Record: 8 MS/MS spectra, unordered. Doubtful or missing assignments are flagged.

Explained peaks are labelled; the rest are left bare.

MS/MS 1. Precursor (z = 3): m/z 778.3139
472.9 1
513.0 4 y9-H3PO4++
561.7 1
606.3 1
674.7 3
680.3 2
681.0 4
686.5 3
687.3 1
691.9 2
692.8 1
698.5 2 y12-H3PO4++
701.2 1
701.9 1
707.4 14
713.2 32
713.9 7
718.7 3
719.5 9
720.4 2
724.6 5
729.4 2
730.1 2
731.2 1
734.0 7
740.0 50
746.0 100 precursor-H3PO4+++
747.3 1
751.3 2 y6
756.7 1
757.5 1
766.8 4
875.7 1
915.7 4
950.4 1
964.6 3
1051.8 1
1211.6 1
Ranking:
- HTS(+79.97)PSHIKQDGS(+79.97)M(+15.99)S(+79.97)PVRGR: 50%
- HT(+79.97)SPSHIKQDGS(+79.97)M(+15.99)S(+79.97)PVRGR: 10%
- HTS(+79.97)PS(+79.97)HIKQDGSM(+15.99)S(+79.97)PVRGR: 5%
The site of the modification is ambiguous.

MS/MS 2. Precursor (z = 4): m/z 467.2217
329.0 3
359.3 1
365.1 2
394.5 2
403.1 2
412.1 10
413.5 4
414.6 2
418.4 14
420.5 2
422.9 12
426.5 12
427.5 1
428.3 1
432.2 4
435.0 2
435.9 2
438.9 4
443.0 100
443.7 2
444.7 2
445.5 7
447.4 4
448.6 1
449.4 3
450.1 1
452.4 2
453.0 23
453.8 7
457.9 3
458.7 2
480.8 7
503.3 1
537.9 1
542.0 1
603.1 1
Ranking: no peptide assigned

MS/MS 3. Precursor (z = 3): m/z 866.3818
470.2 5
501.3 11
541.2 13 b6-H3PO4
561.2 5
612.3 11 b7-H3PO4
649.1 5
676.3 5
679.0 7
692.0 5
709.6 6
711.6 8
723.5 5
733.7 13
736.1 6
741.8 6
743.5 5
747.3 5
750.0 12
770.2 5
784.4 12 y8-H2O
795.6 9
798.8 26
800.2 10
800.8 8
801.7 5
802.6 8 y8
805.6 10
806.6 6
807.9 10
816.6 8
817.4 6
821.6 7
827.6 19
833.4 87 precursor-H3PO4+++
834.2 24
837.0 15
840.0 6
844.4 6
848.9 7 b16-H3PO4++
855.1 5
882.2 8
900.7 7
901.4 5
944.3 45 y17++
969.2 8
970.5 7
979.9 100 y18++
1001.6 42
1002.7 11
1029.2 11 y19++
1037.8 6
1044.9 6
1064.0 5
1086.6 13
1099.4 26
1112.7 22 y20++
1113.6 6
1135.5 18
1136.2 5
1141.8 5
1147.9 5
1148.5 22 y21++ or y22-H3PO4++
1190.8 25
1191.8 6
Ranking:
- SDVAS(+79.97)VASADEFEYKDPVDGSISK isolated at M+1: 35%
- SDVASVASADEFEYKDPVDGSIS(+79.97)K isolated at M+1: 25%
- SDVASVASADEFEYKDPVDGS(+79.97)ISK isolated at M+1: 20%
- S(+79.97)DVASVASADEFEYKDPVDGSISK isolated at M+1: 5%
The site of the modification is ambiguous.

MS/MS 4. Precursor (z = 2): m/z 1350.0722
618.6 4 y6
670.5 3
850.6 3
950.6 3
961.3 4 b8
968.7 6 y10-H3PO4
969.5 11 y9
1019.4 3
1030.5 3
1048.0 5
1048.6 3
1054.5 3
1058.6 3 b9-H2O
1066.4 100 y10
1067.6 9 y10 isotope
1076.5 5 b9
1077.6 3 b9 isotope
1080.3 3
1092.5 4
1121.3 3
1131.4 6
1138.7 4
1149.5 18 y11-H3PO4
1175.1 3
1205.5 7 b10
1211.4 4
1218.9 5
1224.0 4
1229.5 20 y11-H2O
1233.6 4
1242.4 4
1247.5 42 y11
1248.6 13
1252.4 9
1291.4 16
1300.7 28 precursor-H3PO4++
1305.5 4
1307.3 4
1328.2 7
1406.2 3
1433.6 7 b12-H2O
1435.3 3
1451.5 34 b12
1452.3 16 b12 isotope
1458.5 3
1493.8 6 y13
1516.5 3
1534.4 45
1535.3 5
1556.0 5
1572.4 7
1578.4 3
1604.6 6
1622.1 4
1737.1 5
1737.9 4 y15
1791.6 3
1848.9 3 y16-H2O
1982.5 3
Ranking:
- FEELEAIEDEFVT(+79.97)PPSS(+79.97)PTSSVK isolated at M+1: 55%
- FEELEAIEDEFVT(+79.97)PPS(+79.97)SPTSSVK isolated at M+1: 15%
- FEELEAIEDEFVT(+79.97)PPSSPTSS(+79.97)VK isolated at M+1: 5%
- FEELEAIEDEFVT(+79.97)PPSSPTS(+79.97)SVK isolated at M+1: 5%
The site of the modification is ambiguous.

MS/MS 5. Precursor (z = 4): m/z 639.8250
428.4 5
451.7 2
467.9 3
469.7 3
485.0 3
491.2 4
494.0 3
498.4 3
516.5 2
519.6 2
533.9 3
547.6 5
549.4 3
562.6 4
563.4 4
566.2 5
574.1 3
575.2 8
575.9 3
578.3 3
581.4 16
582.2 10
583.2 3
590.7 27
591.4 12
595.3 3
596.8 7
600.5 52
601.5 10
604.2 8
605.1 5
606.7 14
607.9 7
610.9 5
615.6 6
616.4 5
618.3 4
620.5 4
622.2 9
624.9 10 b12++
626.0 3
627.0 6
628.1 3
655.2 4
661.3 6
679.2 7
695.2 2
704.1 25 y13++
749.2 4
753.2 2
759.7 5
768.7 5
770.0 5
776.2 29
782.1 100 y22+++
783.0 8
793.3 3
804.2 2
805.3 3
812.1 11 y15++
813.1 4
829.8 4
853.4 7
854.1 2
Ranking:
- LVPHTVASQSEVDVAS(+79.97)PVSEKAPK isolated at M+1: 40%
- LVPHTVASQSEVDVASPVS(+79.97)EKAPK isolated at M+1: 5%
The site of the modification is ambiguous.

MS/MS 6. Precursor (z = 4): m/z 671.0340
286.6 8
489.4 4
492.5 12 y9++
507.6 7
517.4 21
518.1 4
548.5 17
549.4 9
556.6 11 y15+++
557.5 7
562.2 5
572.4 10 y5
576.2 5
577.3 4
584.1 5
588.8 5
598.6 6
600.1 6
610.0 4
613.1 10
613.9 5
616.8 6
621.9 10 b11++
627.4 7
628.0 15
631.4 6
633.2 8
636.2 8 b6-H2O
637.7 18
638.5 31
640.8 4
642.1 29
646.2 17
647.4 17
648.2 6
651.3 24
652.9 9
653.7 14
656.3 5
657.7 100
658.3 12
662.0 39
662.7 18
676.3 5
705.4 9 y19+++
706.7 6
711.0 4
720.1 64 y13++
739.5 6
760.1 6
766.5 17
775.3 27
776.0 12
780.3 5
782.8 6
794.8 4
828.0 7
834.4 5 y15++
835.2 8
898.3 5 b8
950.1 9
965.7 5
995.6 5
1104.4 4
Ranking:
- QAHETSEDDTQSSNS(+79.97)PKADDGKPR isolated at M+1: 75%
- QAHETSEDDTQSS(+79.97)NSPKADDGKPR isolated at M+1: 10%
The site of the modification is ambiguous.

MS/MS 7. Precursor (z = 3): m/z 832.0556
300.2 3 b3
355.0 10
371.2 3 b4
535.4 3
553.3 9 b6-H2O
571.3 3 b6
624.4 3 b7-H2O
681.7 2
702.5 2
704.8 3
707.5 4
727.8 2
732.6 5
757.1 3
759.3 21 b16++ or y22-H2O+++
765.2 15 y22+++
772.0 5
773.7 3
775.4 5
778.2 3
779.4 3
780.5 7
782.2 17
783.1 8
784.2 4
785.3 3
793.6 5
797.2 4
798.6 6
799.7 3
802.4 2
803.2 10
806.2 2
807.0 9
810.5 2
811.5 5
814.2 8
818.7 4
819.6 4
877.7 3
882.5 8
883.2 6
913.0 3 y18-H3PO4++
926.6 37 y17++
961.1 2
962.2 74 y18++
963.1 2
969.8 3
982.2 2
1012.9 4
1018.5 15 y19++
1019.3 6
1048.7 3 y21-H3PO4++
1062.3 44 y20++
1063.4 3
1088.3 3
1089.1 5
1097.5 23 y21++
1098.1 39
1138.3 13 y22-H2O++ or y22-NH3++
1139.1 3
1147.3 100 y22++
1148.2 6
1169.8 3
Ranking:
- TVVASIADETVAESSGTGNKS(+79.97)FSR isolated at M+1: 30%
- TVVASIADETVAESSGTGNKSFS(+79.97)R isolated at M+1: 25%
- TVVASIADETVAES(+79.97)SGTGNKSFSR isolated at M+1: 10%
- TVVASIADETVAESS(+79.97)GTGNKSFSR isolated at M+1: 10%
The site of the modification is ambiguous.

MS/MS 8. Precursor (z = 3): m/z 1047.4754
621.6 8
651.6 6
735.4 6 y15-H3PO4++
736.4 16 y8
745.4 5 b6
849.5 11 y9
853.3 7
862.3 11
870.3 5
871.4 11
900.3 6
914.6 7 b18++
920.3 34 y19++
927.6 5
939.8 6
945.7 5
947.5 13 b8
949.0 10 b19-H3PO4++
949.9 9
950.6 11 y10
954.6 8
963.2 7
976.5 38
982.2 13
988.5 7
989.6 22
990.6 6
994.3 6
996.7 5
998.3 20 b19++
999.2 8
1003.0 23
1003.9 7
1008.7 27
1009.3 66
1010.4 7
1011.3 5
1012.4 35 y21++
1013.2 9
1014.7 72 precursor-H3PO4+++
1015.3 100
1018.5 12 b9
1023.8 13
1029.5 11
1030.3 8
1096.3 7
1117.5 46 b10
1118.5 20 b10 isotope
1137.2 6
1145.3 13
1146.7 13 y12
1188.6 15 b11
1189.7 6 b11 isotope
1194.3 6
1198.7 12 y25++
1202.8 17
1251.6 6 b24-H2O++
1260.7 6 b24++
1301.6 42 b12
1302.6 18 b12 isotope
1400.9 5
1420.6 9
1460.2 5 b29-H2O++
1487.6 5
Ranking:
- KKDEEDTTAVAIGGSAS(+79.97)SS(+79.97)PVTLN(+0.98)GGGFVGK: 85%
Modifications: phosphorylation on S17, phosphorylation on S19 and deamidation on N24

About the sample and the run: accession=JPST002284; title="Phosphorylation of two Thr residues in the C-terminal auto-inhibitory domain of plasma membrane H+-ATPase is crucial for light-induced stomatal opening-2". The biological source of the sample is Arabidopsis thaliana. Phosphoproteome analysis of Arabidopsis guard cell protoplasts from wild type and phot1-5 phot2-1 mutant, kept under red light with or without a blue light pulse. The aim is to find which H+-ATPase sites are phosphorylated in response to blue light in a phototropin-dependent way. Guard cell protoplasts, TCA precipitation, urea lysis, reduction/alkylation, Lys-C/trypsin digestion, HAMMOC titania phosphopeptide enrichment, nanoLC C18 (80 min gradient), LTQ-Orbitrap DDA. Proteins were cut into peptides with trypsin. Spectra were acquired on LTQ Orbitrap. Fragment masses are of low resolution, good to about 0.5 m/z.